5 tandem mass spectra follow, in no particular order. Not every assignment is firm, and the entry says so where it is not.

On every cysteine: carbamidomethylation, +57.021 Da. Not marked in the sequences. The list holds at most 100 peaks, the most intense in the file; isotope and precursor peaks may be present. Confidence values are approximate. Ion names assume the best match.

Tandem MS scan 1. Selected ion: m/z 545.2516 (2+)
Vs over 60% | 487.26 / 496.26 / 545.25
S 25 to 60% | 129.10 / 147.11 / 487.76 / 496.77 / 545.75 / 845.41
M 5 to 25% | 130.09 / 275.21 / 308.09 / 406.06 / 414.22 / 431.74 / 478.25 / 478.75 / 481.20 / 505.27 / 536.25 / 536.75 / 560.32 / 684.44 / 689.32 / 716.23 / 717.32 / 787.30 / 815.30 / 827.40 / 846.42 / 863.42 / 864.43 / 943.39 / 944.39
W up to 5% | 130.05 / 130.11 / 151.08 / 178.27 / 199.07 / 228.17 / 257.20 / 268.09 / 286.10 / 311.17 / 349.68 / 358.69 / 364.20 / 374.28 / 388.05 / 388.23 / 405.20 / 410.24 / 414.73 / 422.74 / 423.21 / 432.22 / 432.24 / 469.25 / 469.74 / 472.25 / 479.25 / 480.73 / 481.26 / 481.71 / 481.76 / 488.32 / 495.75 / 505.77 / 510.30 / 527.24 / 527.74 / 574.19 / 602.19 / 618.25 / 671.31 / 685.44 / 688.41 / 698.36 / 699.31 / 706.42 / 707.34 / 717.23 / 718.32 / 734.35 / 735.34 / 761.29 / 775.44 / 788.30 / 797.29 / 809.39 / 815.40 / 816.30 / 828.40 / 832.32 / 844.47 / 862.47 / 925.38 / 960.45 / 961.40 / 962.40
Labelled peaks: nothing assigned
Call: no confident match

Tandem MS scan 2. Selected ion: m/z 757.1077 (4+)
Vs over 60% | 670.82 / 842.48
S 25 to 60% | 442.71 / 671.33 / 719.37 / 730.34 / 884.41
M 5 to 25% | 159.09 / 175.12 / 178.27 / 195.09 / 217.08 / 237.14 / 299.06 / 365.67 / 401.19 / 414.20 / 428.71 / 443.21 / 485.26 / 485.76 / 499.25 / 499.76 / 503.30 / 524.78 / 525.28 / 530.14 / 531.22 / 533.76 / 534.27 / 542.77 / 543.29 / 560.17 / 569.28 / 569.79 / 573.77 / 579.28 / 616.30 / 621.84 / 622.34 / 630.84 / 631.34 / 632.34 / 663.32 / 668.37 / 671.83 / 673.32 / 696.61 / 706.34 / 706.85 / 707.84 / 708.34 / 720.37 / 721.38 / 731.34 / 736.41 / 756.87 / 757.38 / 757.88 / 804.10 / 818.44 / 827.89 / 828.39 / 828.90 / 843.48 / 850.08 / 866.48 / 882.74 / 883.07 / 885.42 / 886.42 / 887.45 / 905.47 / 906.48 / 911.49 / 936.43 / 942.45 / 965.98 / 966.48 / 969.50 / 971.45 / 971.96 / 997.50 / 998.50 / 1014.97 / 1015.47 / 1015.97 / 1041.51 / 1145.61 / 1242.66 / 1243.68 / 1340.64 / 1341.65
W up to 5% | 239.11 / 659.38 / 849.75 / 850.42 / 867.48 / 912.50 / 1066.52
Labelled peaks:
  175.12 y1
  842.48 y8
  573.77 y10(2+)
  1340.64 y12
  670.82 y12(2+)
  706.34 y13(2+)
  827.89 y15(2+)
  971.45 y18(2+)
  1014.97 y19(2+)
  237.14 b2
  616.30 b7
  673.32 b8
  730.34 b9
  365.67 b9(2+)
  414.20 b10(2+)
  884.41 b11
  442.71 b11(2+)
  997.50 b12
  499.25 b12(2+)
  542.77 b13(2+)
  911.49 y9-H3PO4
  524.78 y10-H3PO4(2+)
  1145.61 y11-H3PO4
  1242.66 y12-H3PO4
  621.84 y12-H3PO4(2+)
  965.98 y19-H3PO4(2+)
  1066.52 b13-H2O
  533.76 b13-H2O(2+)
  569.28 b14-H2O(2+)
  969.50 a12
  195.09 internal HG
  217.08 internal SE
  159.09 immonium W
  443.21 b11(2+)+i
  499.76 b12(2+)+i
  525.28 y10-H3PO4(2+)+i
  534.27 b13-H2O(2+)+i
  569.79 b14-H2O(2+)+i
  622.34 y12-H3PO4(2+)+i
  671.33 y12(2+)+i
  671.83 y12(2+)+2i
  706.85 y13(2+)+i
  731.34 b9+i
  828.39 y15(2+)+i
  828.90 y15(2+)+2i
  843.48 y8+i
  885.42 b11+i
  886.42 b11+2i
  912.50 y9-H3PO4+i
  966.48 y19-H3PO4(2+)+i
  971.96 y18(2+)+i
  998.50 b12+i
  1015.47 y19(2+)+i
  1015.97 y19(2+)+2i
  1243.68 y12-H3PO4+i
  1341.65 y12+i
Call: VHGHGGAGGPGLSASEGWAPPHS[Phospho]PPSVLSSR
Confidence: 99%

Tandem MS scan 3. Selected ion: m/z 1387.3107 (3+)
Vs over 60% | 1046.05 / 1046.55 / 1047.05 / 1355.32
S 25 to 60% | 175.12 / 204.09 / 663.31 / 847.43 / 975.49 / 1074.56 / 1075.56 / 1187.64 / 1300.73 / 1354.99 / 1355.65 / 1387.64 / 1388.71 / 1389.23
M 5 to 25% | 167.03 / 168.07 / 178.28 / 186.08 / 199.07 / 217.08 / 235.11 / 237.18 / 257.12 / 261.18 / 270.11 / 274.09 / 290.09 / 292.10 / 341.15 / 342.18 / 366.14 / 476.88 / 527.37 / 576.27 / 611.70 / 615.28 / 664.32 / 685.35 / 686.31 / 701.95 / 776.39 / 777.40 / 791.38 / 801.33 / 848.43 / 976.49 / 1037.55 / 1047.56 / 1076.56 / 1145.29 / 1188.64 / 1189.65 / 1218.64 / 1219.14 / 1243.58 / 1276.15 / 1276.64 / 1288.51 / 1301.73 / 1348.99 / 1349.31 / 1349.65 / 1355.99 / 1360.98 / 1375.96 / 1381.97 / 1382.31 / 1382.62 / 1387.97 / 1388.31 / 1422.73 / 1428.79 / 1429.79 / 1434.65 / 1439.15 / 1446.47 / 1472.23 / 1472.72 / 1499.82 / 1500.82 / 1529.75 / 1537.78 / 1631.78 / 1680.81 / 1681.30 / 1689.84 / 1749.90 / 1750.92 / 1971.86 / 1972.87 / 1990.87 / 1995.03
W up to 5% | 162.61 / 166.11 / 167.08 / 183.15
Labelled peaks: nothing assigned
Call: no confident match

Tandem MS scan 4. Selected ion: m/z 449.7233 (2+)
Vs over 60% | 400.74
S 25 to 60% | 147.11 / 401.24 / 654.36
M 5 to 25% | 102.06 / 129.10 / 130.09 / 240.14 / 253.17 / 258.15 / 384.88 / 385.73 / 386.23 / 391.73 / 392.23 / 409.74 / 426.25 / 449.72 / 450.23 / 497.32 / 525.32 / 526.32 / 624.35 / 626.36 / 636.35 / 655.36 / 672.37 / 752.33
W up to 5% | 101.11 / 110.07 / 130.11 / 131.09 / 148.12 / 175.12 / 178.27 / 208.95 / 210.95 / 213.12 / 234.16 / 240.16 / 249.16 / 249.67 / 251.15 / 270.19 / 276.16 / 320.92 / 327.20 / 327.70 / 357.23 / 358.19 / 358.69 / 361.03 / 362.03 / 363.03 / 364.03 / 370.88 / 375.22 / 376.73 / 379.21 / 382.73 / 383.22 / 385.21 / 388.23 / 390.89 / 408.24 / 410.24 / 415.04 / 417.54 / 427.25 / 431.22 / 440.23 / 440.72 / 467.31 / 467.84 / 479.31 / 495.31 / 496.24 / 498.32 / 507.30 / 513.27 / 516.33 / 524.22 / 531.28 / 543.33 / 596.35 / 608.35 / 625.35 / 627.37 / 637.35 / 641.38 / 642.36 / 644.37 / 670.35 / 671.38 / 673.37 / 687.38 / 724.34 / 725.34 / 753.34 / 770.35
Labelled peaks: nothing assigned
Call: no peptide assigned

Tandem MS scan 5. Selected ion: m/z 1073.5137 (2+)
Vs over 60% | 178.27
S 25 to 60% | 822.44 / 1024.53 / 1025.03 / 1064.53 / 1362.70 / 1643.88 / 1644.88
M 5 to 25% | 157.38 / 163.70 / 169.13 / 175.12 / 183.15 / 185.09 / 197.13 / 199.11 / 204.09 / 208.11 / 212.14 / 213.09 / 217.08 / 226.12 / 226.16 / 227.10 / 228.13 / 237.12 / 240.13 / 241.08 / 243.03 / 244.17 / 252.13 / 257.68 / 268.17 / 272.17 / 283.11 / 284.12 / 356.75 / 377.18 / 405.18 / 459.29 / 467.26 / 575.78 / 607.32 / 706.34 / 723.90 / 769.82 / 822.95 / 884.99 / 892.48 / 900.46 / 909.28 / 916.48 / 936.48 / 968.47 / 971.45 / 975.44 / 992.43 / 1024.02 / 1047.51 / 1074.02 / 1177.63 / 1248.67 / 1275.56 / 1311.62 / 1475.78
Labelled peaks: nothing assigned
Call: no peptide assigned

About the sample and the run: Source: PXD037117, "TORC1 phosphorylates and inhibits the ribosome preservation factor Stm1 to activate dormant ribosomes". The study covers Saccharomyces cerevisiae and Homo sapiens. The data come from Orbitrap Fusion Lumos.